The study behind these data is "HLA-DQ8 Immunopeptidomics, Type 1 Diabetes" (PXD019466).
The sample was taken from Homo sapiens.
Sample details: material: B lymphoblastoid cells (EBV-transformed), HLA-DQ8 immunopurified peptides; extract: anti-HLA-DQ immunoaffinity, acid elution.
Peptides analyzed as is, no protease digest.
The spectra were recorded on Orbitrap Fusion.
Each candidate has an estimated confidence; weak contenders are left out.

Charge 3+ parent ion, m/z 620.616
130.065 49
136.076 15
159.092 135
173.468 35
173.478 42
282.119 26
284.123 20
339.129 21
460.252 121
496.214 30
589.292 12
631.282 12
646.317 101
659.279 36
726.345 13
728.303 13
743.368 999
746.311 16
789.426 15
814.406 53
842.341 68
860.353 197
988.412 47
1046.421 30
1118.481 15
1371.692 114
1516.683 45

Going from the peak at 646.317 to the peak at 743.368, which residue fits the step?
The residue matching the gap of 97.051 is proline (P), residue mass 97.053.

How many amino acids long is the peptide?
Its length is 17 residues.

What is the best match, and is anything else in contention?
#1 GSHVDYSNWAPGEPTSR, firm

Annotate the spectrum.
- y7, 743.368
- b8, 860.353
- W immonium, 159.092
- y4, 460.252
- y6, 646.317
- b8-18, 842.341
- y8, 814.406
- b6, 659.279
- b5, 496.214
- b3, 282.119
- int PGE, 284.123
- b7, 746.311
- Y immonium, 136.076
- y7-17, 726.345
- b7-18, 728.303
- y5, 589.292
- a6, 631.282

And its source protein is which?
Low affinity immunoglobulin epsilon Fc receptor (FCER2, P06734), residues 237 to 253.

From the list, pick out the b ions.
b3, b5, b6, b7 and b8.